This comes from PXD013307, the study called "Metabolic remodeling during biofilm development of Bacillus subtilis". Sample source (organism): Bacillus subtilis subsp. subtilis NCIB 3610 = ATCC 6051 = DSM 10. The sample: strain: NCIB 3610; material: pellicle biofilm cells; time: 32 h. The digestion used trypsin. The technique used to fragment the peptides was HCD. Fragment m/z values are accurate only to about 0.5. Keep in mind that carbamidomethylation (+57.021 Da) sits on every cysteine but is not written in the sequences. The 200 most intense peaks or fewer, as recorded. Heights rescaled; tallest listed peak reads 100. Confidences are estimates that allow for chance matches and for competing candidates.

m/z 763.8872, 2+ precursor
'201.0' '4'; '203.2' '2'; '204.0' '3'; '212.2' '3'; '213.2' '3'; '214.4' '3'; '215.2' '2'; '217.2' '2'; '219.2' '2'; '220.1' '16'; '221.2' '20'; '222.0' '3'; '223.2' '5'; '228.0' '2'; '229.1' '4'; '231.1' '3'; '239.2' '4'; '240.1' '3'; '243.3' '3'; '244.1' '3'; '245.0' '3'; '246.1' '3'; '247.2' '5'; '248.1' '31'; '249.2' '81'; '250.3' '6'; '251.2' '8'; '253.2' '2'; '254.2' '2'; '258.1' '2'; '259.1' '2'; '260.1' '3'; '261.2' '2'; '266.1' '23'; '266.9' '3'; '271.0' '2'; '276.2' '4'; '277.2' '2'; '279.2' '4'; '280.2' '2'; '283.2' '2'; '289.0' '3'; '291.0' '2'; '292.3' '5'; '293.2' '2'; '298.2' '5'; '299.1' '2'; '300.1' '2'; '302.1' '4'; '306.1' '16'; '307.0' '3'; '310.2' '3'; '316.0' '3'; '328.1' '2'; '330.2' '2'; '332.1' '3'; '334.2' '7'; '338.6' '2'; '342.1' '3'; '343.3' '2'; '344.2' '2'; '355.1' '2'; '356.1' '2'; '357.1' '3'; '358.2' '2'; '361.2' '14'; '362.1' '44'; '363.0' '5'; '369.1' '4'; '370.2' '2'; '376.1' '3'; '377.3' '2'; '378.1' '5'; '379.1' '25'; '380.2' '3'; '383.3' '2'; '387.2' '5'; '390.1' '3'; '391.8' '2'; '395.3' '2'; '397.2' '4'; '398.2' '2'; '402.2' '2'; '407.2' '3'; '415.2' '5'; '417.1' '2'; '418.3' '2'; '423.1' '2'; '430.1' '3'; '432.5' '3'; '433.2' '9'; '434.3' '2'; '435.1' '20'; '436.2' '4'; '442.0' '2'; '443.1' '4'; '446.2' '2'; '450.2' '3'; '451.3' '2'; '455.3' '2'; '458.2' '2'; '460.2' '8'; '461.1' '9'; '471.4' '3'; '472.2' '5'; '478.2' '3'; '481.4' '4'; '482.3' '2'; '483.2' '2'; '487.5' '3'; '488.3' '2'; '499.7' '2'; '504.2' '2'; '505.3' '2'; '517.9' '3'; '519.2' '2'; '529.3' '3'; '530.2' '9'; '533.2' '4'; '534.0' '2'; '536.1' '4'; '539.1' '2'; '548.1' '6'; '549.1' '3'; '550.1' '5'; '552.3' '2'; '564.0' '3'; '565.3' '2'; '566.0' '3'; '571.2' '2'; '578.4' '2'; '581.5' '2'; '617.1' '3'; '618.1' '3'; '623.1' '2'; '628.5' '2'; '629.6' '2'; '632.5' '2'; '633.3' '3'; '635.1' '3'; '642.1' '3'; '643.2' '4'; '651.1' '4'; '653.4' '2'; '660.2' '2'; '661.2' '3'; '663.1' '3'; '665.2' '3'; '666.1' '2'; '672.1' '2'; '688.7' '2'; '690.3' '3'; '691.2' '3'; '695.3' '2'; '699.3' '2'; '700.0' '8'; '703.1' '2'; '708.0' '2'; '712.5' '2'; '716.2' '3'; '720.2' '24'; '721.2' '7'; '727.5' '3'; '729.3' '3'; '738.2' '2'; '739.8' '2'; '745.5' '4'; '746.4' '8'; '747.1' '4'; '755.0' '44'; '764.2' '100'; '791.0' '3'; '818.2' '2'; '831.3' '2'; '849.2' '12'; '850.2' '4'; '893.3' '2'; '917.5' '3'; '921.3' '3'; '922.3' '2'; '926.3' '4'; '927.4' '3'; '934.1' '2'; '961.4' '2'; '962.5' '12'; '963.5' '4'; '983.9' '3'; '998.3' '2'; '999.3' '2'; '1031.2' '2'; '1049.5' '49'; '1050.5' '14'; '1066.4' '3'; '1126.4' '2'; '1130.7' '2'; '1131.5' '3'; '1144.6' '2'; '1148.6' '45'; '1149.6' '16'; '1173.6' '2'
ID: QHLVSLEGIDEMR - confident
PTMs: none
Molecular formula: C64H107N19O22S
Calculated monoisotopic mass: 1525.7559 Da
Precursor mass error: +2.6 ppm
Explained intensity: 44%
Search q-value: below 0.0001
Organism: Bacillus subtilis
What each peak is: b2-H2O 248.1, b2-NH3 249.2, b2 266.1, y2 306.1, b3-H2O 361.2, b3-NH3 362.1, b3-NH3 M+1 363.0, b3 379.1, b3 M+1 380.2, y3 435.1, y3 M+1 436.2, b4-H2O 460.2, b4-NH3 461.1, b4 478.2, b5 565.3, y12^2 700.0, y6 720.2, y6 M+1 721.2, prec-H2O^2 755.0, y8 962.5, y8 M+1 963.5, y9 1049.5, y9 M+1 1050.5, y10 1148.6, y10 M+1 1149.6